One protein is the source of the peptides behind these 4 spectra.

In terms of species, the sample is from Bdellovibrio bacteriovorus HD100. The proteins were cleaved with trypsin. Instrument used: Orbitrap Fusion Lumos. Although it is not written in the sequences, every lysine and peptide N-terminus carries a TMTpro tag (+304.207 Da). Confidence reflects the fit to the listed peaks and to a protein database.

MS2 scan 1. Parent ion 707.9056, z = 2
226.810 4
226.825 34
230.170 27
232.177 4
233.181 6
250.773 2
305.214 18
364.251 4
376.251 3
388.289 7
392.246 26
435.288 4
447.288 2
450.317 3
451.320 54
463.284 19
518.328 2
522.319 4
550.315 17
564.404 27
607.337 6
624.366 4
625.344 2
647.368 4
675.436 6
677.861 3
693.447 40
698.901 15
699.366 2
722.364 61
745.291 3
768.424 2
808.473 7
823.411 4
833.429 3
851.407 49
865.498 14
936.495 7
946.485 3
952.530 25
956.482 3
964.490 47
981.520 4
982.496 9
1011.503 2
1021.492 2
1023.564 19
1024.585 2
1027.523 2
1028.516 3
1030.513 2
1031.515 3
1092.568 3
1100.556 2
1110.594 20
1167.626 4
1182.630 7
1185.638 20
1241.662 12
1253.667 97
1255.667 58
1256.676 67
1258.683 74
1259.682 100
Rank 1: SASGDELK (prob. 0.99)
Identified fragments:
305.214 tag ion
364.251 a1+
392.246 b1+
435.288 a2+
451.320 y1+
463.284 b2+
522.319 a3+
550.315 b3+
564.404 y2+
607.337 b4+
675.436 y3-H2O+
693.447 y3+
698.901 precursor-H2O++
722.364 b5+
808.473 y4+
823.411 a6+
851.407 b6+
865.498 y5+
936.495 a7+
946.485 b7-H2O+
952.530 y6+
964.490 b7+
1023.564 y7+
Likely interfering peptide: AAAEGEMK (2+, m/z 707.89): b2+ 447.288, b3+ 518.328, b4+ 647.368, y4+ 768.424, b6+ 833.429

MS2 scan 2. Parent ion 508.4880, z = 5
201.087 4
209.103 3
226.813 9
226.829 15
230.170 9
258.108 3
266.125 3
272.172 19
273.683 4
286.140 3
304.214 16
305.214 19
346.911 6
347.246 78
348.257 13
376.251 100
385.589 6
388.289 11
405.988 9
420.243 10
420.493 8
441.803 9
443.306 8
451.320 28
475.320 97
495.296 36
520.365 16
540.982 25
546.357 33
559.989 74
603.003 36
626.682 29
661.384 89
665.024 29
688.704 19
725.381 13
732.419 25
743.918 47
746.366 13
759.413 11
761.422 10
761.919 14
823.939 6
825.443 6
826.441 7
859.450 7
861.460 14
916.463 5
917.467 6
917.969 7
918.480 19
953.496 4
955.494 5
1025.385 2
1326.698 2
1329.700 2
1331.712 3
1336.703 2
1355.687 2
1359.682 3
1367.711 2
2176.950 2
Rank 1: AVADAEGHAEEDKRK (prob. 0.99)
Identified fragments:
201.087 internal-AE
209.103 internal-HA
258.108 internal-ADA
266.125 internal-GHA
286.140 internal-VAD
304.214 y2++
305.214 tag ion
347.246 y3+++
348.257 a1+
376.251 b1+
385.589 y4+++
451.320 y1+
475.320 b2+
495.296 y7+++
520.365 y3++
540.982 y8+++
546.357 b3+
559.989 y9+++
603.003 y10+++
626.682 y11+++
661.384 b4+
665.024 y12+++
688.704 y13+++
732.419 b5+
861.460 b6+
918.480 b7+

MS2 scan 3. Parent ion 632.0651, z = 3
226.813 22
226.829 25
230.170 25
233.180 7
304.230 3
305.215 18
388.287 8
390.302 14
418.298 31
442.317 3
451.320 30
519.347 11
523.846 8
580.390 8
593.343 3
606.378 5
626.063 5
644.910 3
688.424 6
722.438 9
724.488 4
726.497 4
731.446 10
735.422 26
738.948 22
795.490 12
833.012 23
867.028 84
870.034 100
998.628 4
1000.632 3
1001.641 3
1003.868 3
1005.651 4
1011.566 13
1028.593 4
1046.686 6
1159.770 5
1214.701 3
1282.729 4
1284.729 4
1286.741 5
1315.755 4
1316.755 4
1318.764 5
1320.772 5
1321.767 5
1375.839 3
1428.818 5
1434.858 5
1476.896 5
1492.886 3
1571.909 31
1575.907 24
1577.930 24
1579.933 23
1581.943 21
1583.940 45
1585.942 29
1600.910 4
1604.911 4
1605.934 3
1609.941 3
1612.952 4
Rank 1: LTSELYKK (prob. 0.99)
Identified fragments:
305.215 tag ion
390.302 a1+
418.298 b1+
442.317 y2++
451.320 y1+
519.347 b2+
523.846 y3++
580.390 y4++
606.378 b3+
626.063 precursor-H2O+++
644.910 y5++
688.424 y6++
722.438 b7++
735.422 b4+
738.948 y7++
1011.566 b6+
1046.686 y3+
1159.770 y4+
1375.839 y6+
1476.896 y7+

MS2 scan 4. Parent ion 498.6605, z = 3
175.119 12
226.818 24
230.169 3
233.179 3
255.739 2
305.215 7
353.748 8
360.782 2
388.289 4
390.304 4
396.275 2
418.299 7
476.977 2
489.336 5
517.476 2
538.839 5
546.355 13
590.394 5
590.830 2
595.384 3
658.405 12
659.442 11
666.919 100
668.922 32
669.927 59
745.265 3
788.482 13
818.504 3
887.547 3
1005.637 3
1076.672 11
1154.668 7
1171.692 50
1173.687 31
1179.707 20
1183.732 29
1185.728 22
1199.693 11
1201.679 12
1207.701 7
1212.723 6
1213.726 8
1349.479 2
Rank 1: IAGLEVKR (prob. 0.99)
Identified fragments:
175.119 y1+
305.215 tag ion
353.748 y3++
390.304 a1+
418.299 b1+
489.336 b2+
538.839 y7++
546.355 b3+
590.394 y2-NH3+
659.442 b4+
788.482 b5+
818.504 y4-NH3+
887.547 b6+
1005.637 y6+
1076.672 y7+

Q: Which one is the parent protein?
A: Chaperone protein DnaK (dnaK, Q6MNF8).

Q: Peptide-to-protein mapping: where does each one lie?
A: IAGLEVKR (157-164), AVADAEGHAEEDKRK (507-521), SASGDELK (572-579), LTSELYKK (592-599).

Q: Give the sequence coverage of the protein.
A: Covered residues: 39/637 (6%).